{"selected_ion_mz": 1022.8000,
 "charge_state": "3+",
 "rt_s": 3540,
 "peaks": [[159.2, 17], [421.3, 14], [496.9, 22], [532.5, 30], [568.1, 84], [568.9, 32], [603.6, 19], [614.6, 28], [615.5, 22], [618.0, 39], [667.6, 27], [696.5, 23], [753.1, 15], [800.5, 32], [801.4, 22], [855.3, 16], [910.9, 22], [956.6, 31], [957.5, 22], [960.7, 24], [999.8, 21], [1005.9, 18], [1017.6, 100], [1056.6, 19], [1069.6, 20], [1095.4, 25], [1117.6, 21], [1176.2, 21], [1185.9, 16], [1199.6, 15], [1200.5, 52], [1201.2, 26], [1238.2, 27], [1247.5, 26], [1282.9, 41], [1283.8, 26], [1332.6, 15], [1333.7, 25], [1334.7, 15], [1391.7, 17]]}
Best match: RLSENNCSLDDWEIGAGHLSSSAFNSEK (strong, 90%)
Mass error: -0.1 ppm; Explained intensity: 32%; Backbone bonds with an ion: 6 of 27; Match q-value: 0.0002; Taxon: Mus musculus; Order taken from the database: R1-L9, W12-E13, G15-H18, S20-K28
Matched peaks:
159.2 → imm. W
696.5 → y14²⁺ or b6-H2O
753.1 → y15²⁺
800.5 → b7-NH3
910.9 → y17²⁺
956.6 → y9
957.5 → y9 M+1
999.8 → b18²⁺
1017.6 → b9
1069.6 → y10
1247.5 → b11
1391.7 → y14

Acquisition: Sample from Mus musculus. The sample: strain: TX1072 female embryonic stem cell line or derived clone; material: embryonic stem cell nuclear extract; extract: anti-FLAG immunoprecipitation, on-bead digest. The proteins had been digested by trypsin. Run on Orbitrap Fusion, fragmented with HCD. Fragment masses are of low resolution, good to about 0.5 m/z.